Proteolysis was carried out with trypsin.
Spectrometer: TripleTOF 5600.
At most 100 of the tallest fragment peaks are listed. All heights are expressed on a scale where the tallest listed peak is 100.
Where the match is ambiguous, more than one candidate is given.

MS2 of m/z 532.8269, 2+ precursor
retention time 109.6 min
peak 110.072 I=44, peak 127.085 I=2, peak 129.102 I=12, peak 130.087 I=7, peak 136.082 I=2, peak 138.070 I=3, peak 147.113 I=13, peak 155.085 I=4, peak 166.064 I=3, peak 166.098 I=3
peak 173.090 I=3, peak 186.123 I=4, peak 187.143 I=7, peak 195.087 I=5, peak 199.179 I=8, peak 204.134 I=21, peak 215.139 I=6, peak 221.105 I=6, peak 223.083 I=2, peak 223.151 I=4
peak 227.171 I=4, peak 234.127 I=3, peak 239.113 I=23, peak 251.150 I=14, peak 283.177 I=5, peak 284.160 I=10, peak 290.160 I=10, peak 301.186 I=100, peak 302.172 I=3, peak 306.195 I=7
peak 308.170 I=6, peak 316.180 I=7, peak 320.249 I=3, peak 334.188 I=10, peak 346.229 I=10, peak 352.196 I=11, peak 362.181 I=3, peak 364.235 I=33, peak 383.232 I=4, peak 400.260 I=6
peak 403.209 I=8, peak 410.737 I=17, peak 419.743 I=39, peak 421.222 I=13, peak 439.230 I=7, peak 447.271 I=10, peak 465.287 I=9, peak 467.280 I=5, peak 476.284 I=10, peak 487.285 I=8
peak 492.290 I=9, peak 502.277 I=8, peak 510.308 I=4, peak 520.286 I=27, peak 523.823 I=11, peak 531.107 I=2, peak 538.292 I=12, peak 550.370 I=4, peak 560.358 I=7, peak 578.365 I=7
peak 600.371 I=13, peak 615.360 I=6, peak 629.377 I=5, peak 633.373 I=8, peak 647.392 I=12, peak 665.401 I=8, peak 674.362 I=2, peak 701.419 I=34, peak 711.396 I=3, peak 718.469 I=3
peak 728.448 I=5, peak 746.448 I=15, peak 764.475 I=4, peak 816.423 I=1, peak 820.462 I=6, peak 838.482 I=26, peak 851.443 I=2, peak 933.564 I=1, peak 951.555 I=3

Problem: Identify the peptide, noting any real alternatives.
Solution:
1. ILHTISVPGK: secure, 99%

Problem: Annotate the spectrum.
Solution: y1 at 147.113 | y2 at 204.134 | y3 at 301.186 | y4 at 400.260 | y5 at 487.285 | y6 at 600.371 | y7 at 701.419 | y8 at 838.482 | y8++ at 419.743 | y9 at 951.555 | y9++ at 476.284 | b2 at 227.171 | b3 at 364.235 | b4 at 465.287 | b5 at 578.365 | b6 at 665.401 | b7 at 764.475 | y1-H2O at 129.102 | y1-NH3 at 130.087 | y2-H2O at 186.123 | y3-H2O at 283.177 | y3-NH3 at 284.160 | y4-NH3 at 383.232 | y8-H2O at 820.462 | y8-H2O++ at 410.737 | y9-H2O at 933.564 | y9-H2O++ at 467.280 | b3-H2O at 346.229 | b4-H2O at 447.271 | b5-H2O at 560.358 | b6-H2O at 647.392 | b7-H2O at 746.448 | a2 at 199.179 | a5 at 550.370 | precursor-H2O++ at 523.823 | int TI-CO at 187.143 | int TI at 215.139 | int HT-H2O at 221.105 | int HT at 239.113 | int LH at 251.150 | int TIS at 302.172 | int LHT-H2O at 334.188 | int LHT at 352.196 | int HTIS at 439.230 | immonium H at 110.072

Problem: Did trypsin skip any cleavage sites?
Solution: There are none.

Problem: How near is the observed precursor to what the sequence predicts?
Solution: The calculated m/z equals 532.8268; accordingly, the error equals +0.3 ppm.

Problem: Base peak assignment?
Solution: Assignment for m/z 301.186: y3, i.e. the last 3 residues (PGK), charge 1+.